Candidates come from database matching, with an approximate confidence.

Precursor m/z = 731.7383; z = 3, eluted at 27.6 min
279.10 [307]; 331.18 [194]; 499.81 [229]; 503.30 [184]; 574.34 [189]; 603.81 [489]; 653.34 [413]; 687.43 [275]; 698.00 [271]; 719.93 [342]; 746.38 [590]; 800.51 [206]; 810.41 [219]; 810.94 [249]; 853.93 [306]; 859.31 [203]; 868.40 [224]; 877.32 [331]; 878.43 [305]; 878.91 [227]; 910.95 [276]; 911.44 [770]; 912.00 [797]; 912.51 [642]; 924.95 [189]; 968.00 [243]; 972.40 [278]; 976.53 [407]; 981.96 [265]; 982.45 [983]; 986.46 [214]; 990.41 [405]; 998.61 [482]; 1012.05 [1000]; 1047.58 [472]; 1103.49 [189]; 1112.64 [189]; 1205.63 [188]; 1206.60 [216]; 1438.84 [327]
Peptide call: VAAEGQQAPTKNPTLLAWVAK
P(correct): 99%
Modified residues: none; Chemical formula: C99H161N27O29; Mass error: -1.0 ppm; Matched intensity: 30%; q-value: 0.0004; Species: Myxococcus xanthus; Termini: one end was not made by the enzyme; Residues whose order the peaks leave open: E4-A8, P9-K11, P13-T14, W18-K21
Fragment annotation: 499.81: y9²⁺; 503.30: y4; 574.34: y5; 687.43: y6; 719.93: y13²⁺; 800.51: y7; 976.53: y18²⁺; 998.61: y9; 1012.05: y19²⁺; 1047.58: y20²⁺; 1112.64: y10; 1438.84: y13

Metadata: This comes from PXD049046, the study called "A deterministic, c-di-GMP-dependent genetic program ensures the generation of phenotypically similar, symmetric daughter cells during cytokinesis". Organism(s): Myxococcus xanthus. Sample conditions: material: cells; treatment: biotin 100 µM and cephalexin 35 µg/ml; time: 4 h; medium: 1% CTT liquid medium; extract: streptavidin enrichment of biotinylated proteins, on-bead tryptic digest. Digestion was done with trypsin. MS2 spectra: HCD, acquired on Orbitrap Exploris 480.